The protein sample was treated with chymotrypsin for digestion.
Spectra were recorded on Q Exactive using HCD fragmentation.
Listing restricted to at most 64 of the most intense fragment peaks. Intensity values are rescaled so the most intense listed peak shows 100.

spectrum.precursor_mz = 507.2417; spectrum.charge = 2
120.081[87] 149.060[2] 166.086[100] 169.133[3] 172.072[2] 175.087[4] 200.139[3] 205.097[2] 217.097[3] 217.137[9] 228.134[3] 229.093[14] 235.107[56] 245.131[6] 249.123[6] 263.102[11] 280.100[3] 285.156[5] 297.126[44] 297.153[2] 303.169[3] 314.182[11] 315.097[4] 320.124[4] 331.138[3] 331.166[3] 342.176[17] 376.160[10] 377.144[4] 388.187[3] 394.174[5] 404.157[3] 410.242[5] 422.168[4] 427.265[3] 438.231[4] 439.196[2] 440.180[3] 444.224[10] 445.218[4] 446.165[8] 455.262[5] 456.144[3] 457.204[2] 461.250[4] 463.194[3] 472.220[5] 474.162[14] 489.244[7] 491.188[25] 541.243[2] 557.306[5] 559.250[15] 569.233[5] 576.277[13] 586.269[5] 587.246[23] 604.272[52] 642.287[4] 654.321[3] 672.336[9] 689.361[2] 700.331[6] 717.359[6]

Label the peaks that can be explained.
166.086,y1
297.126,y2
263.102,b2
320.124,b3
377.144,b4
491.188,b5
604.272,b6
717.359,b7
474.162,b5-NH3
587.246,b6-NH3
700.331,b7-NH3
235.107,a2
463.194,a5
576.277,a6
689.361,a7
172.072,int GN
200.139,int NI-CO
205.097,int FG
217.137,int IM-CO
228.134,int NI
229.093,int GGN
245.131,int IM
285.156,int GNI
342.176,int GGNI
376.160,int FGGN
120.081,immonium F

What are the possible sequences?
DFGGNIIMF (99%)

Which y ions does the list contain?
y1 and y2.

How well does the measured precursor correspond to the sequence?
Compared with the calculated m/z (507.2417), the error amounts to 0.0 ppm.